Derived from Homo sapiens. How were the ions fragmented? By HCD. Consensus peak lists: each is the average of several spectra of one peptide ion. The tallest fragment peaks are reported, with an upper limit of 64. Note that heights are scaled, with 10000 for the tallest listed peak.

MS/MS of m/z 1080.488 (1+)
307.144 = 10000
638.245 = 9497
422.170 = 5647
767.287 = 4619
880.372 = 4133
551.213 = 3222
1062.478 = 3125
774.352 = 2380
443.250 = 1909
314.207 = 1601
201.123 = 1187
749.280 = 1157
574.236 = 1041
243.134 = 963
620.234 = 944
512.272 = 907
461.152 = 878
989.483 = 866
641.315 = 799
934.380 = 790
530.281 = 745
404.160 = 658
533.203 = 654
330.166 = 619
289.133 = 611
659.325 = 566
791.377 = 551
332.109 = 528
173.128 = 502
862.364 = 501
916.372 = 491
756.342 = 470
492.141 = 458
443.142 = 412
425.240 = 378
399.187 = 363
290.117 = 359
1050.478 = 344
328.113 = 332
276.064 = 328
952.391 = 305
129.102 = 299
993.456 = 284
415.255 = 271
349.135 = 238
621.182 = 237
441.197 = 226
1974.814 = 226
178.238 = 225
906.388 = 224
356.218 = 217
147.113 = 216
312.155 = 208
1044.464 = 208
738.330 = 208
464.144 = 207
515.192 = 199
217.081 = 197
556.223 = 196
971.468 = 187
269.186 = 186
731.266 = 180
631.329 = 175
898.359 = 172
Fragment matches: y1 = 147.113; y2 = 307.144; y3 = 422.170; y4 = 551.213; y5 = 638.245; y6 = 767.287; y7 = 880.372; y8 = 993.456; b2 = 201.123; b3 = 314.207; b4 = 443.250; b5 = 530.281; b6 = 659.325; b7 = 774.352; b8 = 934.380; y1-H2O = 129.102; y2-H2O = 289.133; y3-H2O = 404.160; y4-H2O = 533.203; y5-H2O = 620.234; y6-H2O = 749.280; y7-H2O = 862.364; b4-H2O = 425.240; b5-H2O = 512.272; b6-H2O = 641.315; b7-H2O = 756.342; b8-H2O = 916.372; a2 = 173.128; a4 = 415.255; a6 = 631.329; a8 = 906.388; prec-H2O = 1062.478; internal-ES = 217.081; internal-LE = 243.134; internal-DC(cam) = 276.064; internal-LES-H2O = 312.155; internal-LES = 330.166; internal-SED = 332.109; internal-LLE = 356.218; internal-ESED = 461.152; internal-SEDC(cam) = 492.141
ID: SLLESEDC(cam)K - confident
Mods: carbamidomethylation on C8
Chemical formula: C43H73N11O19S
Calculated mass: 1079.4805 Da
Share of listed intensity explained: 89%
Backbone bonds with an ion: 8 of 8